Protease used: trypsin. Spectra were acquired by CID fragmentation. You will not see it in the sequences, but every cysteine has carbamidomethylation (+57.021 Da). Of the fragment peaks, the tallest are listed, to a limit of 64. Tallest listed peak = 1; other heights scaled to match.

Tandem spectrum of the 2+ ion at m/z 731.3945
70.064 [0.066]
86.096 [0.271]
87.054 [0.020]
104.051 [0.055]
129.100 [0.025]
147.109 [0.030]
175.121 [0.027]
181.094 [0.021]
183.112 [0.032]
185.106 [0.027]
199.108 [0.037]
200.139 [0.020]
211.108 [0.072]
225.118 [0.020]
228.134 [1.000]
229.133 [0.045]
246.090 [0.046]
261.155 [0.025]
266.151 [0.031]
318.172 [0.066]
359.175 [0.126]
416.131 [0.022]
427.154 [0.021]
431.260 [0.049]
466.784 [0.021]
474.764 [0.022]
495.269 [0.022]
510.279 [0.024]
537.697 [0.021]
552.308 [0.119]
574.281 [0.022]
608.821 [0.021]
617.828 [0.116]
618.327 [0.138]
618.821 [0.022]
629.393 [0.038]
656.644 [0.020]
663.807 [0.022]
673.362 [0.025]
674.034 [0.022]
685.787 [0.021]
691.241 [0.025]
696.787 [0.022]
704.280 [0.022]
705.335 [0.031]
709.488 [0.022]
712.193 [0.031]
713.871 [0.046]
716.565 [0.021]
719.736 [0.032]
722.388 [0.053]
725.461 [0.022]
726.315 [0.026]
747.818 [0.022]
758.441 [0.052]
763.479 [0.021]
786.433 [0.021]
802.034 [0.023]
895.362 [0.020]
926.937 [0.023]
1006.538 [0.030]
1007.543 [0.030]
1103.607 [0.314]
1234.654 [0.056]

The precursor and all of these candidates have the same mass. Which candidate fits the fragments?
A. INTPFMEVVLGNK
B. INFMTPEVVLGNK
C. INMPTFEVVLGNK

INMPTFEVVLGNK, labeled C. Matched b and y ions: 8 for A, 8 for B and 11 for C.

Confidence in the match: 0.99
Interpreted peaks: 70.064 imm. P, 86.096 imm. L/I, 87.054 imm. N, 104.051 imm. M, 129.100 y1-H2O+, 199.108 PT internal, 200.139 a2+, 211.108 b2-NH3+, 228.134 b2+, 246.090 NM internal, 261.155 y2+, 318.172 y3+, 359.175 b3+, 431.260 y4+, 495.269 y9-NH3++, 552.308 y10++, 608.821 y11-H2O++, 617.828 y11++, 618.327 y11++ M+1, 629.393 y6+, 722.388 p-H2O++, 758.441 y7+, 1103.607 y10+, 1234.654 y11+